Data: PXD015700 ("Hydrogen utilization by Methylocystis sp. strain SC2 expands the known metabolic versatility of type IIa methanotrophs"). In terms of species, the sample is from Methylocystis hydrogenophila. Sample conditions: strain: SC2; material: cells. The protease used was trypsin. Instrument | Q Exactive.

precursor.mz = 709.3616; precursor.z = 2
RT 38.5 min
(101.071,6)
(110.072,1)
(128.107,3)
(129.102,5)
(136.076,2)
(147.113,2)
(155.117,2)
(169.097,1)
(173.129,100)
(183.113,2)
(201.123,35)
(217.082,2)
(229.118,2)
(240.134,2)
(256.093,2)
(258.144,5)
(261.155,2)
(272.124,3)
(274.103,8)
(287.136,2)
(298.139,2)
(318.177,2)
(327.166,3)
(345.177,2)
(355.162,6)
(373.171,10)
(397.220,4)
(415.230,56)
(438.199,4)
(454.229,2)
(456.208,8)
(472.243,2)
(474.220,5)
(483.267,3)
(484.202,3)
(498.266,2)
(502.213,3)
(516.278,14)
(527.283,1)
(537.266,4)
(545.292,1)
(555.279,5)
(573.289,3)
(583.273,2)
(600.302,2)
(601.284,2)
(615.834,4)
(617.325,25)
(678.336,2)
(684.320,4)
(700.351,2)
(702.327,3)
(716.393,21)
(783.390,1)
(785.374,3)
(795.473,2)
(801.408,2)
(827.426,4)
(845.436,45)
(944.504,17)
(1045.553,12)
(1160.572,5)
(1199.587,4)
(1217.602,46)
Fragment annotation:
173.13,a2
415.23,y5
1217.60,y13
845.44,y9
201.12,b2
617.33,y7
716.39,y8
944.50,y10
516.28,y6
1045.55,y11
373.17,b4
274.10,GDT internal
456.21,b5-H2O
355.16,b4-H2O
474.22,b5
555.28,b6-H2O
258.14,b3
129.10,y1-H2O
1160.57,y12
684.32,b7-H2O
1199.59,y13-H2O
827.43,y9-H2O
272.12,VGD internal
702.33,b7
573.29,b6
256.09,GDT-H2O internal
261.16,y3
318.18,y4
600.30,y7-NH3
183.11,b2-H2O
700.35,precursor-H2O²⁺
147.11,y1
229.12,VE internal
345.18,a4
498.27,y6-H2O
217.08,DT internal
240.13,b3-H2O
545.29,a6
783.39,b8-H2O
Rank 1: TVGDTVEVTTPGGGK
How sure: firm, 99%
Modified residues: none
Calculated mass: 1416.7096 Da
Cleavages seen: 12 of 14
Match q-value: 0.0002
Protein match: Transcription elongation factor GreA (greA, A0ABX6ECS4)
Measured neutral mass: 1416.709 Da
Residues the ladder does not order: T1-V2